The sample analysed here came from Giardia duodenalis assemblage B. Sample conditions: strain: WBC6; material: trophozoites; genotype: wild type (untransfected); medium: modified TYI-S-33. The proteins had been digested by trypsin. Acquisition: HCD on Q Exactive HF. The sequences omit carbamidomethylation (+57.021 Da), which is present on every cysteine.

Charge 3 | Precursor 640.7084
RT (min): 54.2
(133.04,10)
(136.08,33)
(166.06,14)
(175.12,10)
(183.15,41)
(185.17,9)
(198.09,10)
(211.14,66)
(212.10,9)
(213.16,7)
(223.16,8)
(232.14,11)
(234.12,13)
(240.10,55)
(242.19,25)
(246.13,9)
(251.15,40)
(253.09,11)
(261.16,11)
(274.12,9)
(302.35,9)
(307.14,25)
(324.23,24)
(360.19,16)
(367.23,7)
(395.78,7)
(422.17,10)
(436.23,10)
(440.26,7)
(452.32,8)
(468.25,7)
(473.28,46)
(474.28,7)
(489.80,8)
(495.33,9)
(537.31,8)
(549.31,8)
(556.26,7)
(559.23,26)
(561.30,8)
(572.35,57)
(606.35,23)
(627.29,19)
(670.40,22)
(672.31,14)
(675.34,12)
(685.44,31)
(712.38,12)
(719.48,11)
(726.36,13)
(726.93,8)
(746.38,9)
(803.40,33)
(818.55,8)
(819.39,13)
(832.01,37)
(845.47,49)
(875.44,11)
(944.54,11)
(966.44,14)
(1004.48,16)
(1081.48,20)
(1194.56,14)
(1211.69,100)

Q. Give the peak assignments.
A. 133.04 = imm. C(cam), 175.12 = y_1, 183.15 = internal PI-28, 185.17 = internal LV-28, 211.14 = internal PI, 213.16 = internal LV, 232.14 = y_2, 240.10 = b_2-18, 242.19 = internal IK, 246.13 = internal CI-28, 274.12 = internal CI, 324.23 = internal PII, 367.23 = internal PGLV, 452.32 = internal PIIK, 468.25 = b_4, 473.28 = y_4, 549.31 = y_10-17^2, 572.35 = y_5, 606.35 = y_11^2, 670.40 = y_12^2, 685.44 = y_6, 726.93 = y_13^2, 832.01 = y_15^2, 845.47 = y_7, 944.54 = y_8, 1211.69 = y_11

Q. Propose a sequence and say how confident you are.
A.
1. [+42.0106]-SQPIIKPGLVCIVLQGR [99%]
Likely also present: LHSAM[+15.9949]AVLDFFLHDCK, charge 3, m/z 640.64; its peaks: 251.15 = b_2, 307.14 = y_2, 556.26 = b_5, 559.23 = y_4, 627.29 = b_6, 672.31 = y_5, 726.36 = b_7, 819.39 = y_6, 1081.48 = y_8, 1194.56 = y_9